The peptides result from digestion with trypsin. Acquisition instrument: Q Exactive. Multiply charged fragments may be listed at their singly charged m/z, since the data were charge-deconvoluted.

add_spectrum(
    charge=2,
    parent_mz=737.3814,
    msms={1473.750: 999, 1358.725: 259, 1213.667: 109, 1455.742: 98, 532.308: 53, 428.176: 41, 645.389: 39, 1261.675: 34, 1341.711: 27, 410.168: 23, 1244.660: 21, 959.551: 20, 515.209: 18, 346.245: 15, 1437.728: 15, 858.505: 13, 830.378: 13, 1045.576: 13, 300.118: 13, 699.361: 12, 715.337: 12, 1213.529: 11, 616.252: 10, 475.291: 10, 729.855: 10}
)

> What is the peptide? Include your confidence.
DPSQSTNVLGEAKK
ID confidence: 0.99
Next best: none found

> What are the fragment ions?
b3	300.118
y3	346.245
b4-H2O	410.168
b4	428.176
y4	475.291
b5	515.209
y5	532.308
b6	616.252
y6	645.389
y8	858.505
y9	959.551
y12-NH3	1244.660
y12	1261.675
y13-NH3	1341.711
y13	1358.725
precursor	1473.750

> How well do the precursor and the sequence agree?
Error +0.8 ppm vs. calculated m/z 737.3808.